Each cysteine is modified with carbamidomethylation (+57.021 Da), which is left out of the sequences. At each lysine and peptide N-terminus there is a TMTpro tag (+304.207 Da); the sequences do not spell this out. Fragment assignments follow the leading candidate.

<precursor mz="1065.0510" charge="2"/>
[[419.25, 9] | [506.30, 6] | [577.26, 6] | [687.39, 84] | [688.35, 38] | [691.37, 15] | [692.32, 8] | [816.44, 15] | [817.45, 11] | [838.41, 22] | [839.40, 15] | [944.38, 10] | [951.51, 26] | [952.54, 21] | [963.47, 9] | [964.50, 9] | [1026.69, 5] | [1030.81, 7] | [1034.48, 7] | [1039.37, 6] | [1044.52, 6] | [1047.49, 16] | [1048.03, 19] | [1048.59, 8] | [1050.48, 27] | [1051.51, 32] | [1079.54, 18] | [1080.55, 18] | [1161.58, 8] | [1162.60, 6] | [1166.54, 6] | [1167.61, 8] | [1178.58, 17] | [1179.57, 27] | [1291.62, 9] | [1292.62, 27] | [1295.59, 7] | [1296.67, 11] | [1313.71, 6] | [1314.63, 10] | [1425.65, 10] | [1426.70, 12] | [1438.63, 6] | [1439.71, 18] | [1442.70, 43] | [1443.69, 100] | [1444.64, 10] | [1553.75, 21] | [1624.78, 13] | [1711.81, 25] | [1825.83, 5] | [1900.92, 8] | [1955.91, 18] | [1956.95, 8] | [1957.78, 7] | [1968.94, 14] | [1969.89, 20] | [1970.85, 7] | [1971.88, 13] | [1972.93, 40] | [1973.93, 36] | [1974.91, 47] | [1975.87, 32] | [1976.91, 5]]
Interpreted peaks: 687.39 y6, 1442.70 b10, 688.35 y6 13C, 1051.51 a7, 1050.48 y9, 951.51 b6, 838.41 b5, 1079.54 b7, 1178.58 y10, 816.44 y7, 691.37 b4, 839.40 b5 13C, 1296.67 b9-NH3, 1425.65 b10-NH3, 1291.62 y11, 419.25 b1, 963.47 y8, 1161.58 y10-NH3, 692.32 b4 13C, 1295.59 b9-H2O, 577.26 b3, 506.30 b2, 1162.60 y10-NH3 13C, 1438.63 y12, 1313.71 b9, 1166.54 b8
Proposed sequence: NSANFLQSFEPSSIQR
Estimated probability: 0.99
Modified residues: only the fixed ones; Chemical formula: C87[13C]7H146N24[15N]2O30; Calculated mass: 2128.0874 Da; Backbone bonds with an ion: 10 of 15; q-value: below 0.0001; Species: Streptomyces formicae; Neutral mass: 2128.087 Da

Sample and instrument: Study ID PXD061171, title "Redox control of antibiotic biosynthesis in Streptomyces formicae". This one is from Streptomyces formicae. The protease here was trypsin. Fragmentation: CID; instrument: Orbitrap Eclipse. Expect fragment mass errors of up to 0.5 m/z.